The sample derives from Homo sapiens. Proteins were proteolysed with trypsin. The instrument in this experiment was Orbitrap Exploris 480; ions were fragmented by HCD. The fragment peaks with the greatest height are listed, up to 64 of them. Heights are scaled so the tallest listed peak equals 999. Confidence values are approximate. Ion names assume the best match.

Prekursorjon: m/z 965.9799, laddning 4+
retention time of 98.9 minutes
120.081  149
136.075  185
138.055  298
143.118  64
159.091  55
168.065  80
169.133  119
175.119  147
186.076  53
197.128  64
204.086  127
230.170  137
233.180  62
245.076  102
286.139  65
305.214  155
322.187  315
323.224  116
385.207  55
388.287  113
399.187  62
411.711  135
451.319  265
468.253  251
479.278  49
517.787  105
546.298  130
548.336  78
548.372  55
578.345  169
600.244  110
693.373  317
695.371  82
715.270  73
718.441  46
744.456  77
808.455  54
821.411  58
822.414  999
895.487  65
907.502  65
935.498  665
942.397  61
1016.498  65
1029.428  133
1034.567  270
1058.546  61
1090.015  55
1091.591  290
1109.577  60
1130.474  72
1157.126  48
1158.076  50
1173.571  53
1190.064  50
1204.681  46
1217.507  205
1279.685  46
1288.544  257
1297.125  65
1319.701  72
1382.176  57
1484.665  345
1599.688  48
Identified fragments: 175.119 y1, 322.187 y2, 600.244 y4, 715.270 y5, 942.397 y7, 1029.428 y8, 1130.474 y9, 1217.507 y10, 1288.544 y11, 1484.665 y13, 1599.688 y14, 1016.498 y15²⁺, 1090.015 y16²⁺, 479.278 b2, 578.345 b3, 693.373 b4, 822.414 b5, 935.498 b6, 1034.567 b7, 1091.591 b8, 1204.681 b9, 1319.701 b10, 907.502 a6, 169.133 internal PV-CO, 197.128 internal PV, 245.076 internal DE, 286.139 internal GID, 385.207 internal VGID, 548.336 internal K[TMTpro]D, 695.371 internal M[Oxidation]K[TMTpro]D, 744.456 internal K[TMTpro]DPV, 808.455 internal LM[Oxidation]K[TMTpro]D, 120.081 Imm-F, 136.075 Imm-Y, 305.214 intact tag
Putative peptide: [TMTpro]-SSVDELVGIDYSLM[Oxidation]K[TMTpro]DPVASTSNLDM[Dioxidation]DFR, 0.90
Mods: a TMTpro tag on the N-terminus, oxidation on M14, a TMTpro tag on K15 and dioxidation on M26
Molecular formula: C153[13C]14H268N36[15N]4O59S2
Mass error: -2.3 ppm
Matched intensity: 68%
Source protein: Phospholipid transfer protein (PLTP, P55058)
Protein positions: 207-235
Organism: Homo sapiens
Measured neutral mass: 3859.890 Da